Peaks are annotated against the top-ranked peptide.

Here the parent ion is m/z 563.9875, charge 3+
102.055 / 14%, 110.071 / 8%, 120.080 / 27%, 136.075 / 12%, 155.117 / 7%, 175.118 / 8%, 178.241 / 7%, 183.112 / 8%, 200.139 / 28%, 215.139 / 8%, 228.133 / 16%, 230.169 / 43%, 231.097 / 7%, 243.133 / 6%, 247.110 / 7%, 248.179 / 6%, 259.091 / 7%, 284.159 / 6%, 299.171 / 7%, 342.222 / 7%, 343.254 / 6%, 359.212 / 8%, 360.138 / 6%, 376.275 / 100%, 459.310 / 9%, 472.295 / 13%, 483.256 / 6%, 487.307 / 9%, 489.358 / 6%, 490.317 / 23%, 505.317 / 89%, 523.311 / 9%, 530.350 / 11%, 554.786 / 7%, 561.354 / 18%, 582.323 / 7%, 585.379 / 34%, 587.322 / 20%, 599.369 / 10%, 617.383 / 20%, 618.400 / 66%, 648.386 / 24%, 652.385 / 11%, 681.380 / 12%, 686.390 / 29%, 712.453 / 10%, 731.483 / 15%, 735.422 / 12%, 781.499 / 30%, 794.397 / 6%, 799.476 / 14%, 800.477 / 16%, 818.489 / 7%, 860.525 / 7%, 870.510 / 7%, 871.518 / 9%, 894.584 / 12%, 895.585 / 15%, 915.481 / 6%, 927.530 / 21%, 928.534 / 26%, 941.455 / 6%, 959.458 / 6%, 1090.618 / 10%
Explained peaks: 376.275 [y1+]; 505.317 [y2+]; 618.400 [y3+]; 230.169 [tag ion]; 200.139 [a2+]; 228.133 [b2+]; 731.483 [y4+]; 102.055 [Imm-E]; 1090.618 [y7+]; 487.307 [y2-H2O+]; 299.171 [b3+]; 860.525 [y5+]; 582.323 [b6-H2O+]; 360.138 [internal-TEE]; 959.458 [b9+]; 941.455 [b9-H2O+]; 483.256 [b5-H2O+]
Shortlist:
1. NLATTVTEEILEK[+229.1629] - 0.99
Calculated monoisotopic mass: 1688.9399 Da | Explained intensity: 42% | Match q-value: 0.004 | From protein: RRM domain-containing protein (HNRNPR, A0ABI8A0B9) | Observed mass: 1688.941 Da | Residues the ladder does not order: N1-L2, T4-V6, T7-E8

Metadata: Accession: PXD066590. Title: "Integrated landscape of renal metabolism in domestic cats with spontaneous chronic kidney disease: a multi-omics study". Taxon: Felis catus. The sample: material: kidney cortex. Peptides were generated by digestion with trypsin. Mass spectrometer used: Orbitrap Fusion Lumos.